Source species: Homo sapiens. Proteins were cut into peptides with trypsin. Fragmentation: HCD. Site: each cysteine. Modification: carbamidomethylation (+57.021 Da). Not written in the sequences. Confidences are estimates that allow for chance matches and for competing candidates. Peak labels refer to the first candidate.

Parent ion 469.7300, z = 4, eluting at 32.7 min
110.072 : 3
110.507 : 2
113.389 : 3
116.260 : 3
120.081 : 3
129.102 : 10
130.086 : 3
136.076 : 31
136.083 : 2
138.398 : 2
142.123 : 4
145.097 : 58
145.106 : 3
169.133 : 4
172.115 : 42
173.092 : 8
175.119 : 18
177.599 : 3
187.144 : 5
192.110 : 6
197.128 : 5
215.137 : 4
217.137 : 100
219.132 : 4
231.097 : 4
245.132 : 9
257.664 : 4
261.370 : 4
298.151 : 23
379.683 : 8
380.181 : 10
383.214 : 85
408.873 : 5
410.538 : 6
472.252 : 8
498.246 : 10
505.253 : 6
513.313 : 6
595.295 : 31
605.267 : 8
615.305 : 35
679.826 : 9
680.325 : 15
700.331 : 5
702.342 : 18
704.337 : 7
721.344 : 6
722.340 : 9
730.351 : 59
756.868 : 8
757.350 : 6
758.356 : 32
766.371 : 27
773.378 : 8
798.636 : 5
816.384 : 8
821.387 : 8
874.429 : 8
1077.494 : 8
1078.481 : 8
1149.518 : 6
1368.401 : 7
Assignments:
- 175.119: y(1)
- 383.214: y(3)
- 192.110: y(3)++
- 498.246: y(4)
- 595.295: y(5)
- 298.151: y(5)++
- 758.356: y(6)
- 379.683: y(6)++
- 615.305: y(10)++
- 410.538: y(10)+++
- 679.826: y(11)++
- 730.351: y(12)++
- 816.384: y(14)++
- 245.132: b(2)
- 721.344: y(12)-H2O++
- 756.868: y(13)-H2O++
- 757.350: y(13)-NH3++
- 217.137: a(2)
- 145.097: internal TA-CO
- 173.092: internal TA
- 187.144: internal LT-CO
- 197.128: internal LT-H2O
- 215.137: internal LT
- 231.097: internal TE
- 472.252: internal SRLD
- 110.072: immonium H
- 136.076: immonium Y
Leading candidate: MLTATESRLDYPDHAR
Assignment confidence: 99%
Modifications: none; Elemental formula: C79H126N24O27S; Monoisotopic mass: 1874.8945 Da; Precursor error: -1.9 ppm; Intensity explained: 68%; Bond coverage: 9 of 15; Protein: Transmembrane protein 79 (TMEM79, Q9BSE2); Residues: 368-383; Taxon: Homo sapiens; Observed mass: 1874.891 Da